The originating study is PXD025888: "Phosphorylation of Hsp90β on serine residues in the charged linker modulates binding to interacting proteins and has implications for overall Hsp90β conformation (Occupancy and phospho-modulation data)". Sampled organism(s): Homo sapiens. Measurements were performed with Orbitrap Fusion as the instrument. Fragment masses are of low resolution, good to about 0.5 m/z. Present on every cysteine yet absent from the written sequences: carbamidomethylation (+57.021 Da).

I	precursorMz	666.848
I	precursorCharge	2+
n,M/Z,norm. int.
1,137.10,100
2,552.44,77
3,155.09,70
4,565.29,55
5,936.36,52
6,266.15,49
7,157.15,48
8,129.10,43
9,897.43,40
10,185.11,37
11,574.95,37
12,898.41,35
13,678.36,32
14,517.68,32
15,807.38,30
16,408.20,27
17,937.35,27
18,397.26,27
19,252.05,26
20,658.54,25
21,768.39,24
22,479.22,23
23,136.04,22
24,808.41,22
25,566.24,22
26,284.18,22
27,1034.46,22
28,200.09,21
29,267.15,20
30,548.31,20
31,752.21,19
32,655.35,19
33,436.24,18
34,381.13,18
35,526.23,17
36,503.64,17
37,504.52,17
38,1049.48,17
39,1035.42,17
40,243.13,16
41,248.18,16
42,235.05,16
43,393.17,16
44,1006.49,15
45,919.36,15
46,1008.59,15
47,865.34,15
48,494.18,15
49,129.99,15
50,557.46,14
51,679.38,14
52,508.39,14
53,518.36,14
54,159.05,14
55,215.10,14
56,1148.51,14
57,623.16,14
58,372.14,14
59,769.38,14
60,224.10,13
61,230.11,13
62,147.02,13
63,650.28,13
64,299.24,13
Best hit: ALNHEIEELEK[Label:13C(6)15N(2)]
Reliability: very strong, 99%
Calculated monoisotopic mass: 1331.6812 Da; Matched intensity: 58%; Bond coverage: 9 of 10; Protein: Structural maintenance of chromosomes protein 2 (SMC2, O95347); Protein positions: 276-286; Protein's organism: Homo sapiens
Ions assigned: {"137.10": "y1-H2O", "155.09": "y1", "157.15": "a2", "185.11": "b2", "266.15": "y2-H2O", "284.18": "y2", "299.24": "b3", "397.26": "y3", "408.20": "a4", "436.24": "b4", "517.68": "y8²⁺", "526.23": "y4", "548.31": "b5-NH3", "565.29": "b5", "566.24": "b5 13C", "574.95": "y9²⁺", "655.35": "y5", "678.36": "b6", "679.38": "b6 13C", "768.39": "y6", "769.38": "y6 13C", "807.38": "b7", "897.43": "y7", "919.36": "b8-NH3", "936.36": "b8", "937.35": "b8 13C", "1034.46": "y8", "1035.42": "y8 13C", "1049.48": "b9", "1148.51": "y9"}